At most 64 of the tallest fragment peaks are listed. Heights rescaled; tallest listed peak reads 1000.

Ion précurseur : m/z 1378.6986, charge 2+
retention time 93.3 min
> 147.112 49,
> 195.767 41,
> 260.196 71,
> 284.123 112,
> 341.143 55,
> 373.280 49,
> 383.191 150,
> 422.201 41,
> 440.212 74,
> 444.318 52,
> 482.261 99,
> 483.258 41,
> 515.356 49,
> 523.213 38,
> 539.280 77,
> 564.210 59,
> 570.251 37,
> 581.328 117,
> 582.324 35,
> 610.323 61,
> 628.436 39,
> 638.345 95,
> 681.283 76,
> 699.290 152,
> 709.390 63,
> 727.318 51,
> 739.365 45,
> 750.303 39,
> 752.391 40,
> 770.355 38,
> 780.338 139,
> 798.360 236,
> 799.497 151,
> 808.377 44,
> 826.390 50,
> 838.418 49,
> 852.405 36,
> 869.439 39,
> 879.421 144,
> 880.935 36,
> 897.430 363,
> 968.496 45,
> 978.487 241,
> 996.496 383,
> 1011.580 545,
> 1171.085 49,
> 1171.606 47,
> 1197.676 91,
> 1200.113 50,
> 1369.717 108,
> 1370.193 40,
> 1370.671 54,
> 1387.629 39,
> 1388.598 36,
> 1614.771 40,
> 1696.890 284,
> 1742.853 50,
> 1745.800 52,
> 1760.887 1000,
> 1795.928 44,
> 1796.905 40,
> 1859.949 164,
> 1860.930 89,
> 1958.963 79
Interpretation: ASEAGPGEVVVPFM[Oxidation]GDSVPDGNLAAILK - 0.98
Modified residues: oxidation on M14 | Monoisotopic mass: 2755.3738 Da | Precursor error: +3.2 ppm | Explained intensity: 78% | Bond coverage: 15 of 27 | Measured neutral mass: 2755.383 Da | Specificity: one end was not made by the enzyme | Stretches of unproven order: A1-G7, P12-M14, G15-D16, S17-V18, P19-D20, G21-N22
Fragment assignments: y1 147.112, y2 260.196, int. PGE 284.123, b4-H2O 341.143, y3 373.280, int. PGEV 383.191, y4 444.318, int. PGEVV 482.261, y5 515.356, int. PFM[Oxidation]GD 564.210, b7 570.251, int. PGEVVV 581.328, y6 628.436, b8-H2O 681.283, b8 699.290, b9-H2O 780.338, b9 798.360, y8 799.497, a10 869.439, b10-H2O 879.421, y17 2+ 880.935, b10 897.430, a11 968.496, b11-H2O 978.487, b11 996.496, y10 1011.580, y12 1197.676, y14 1369.717, precursor-NH3 2+ 1370.193, y17-CH4SO 1696.890, y17-H2O 1742.853, b18 1745.800, y17 1760.887, y18 1859.949

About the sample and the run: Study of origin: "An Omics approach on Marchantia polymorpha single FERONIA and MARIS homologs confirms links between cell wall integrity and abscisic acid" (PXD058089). Sampled organism(s): Marchantia polymorpha. Conditions of this sample: run type: fraction series; material: thallus with rhizoids; pooled conditions: Tak-1, Tak-2, Mpfer-1, Mpmri-1; extract: strong cation exchange fractionation; fraction: SCX fraction 5. Digestion protease: trypsin. For these measurements the instrument was Q Exactive Plus and fragmentation was done by HCD.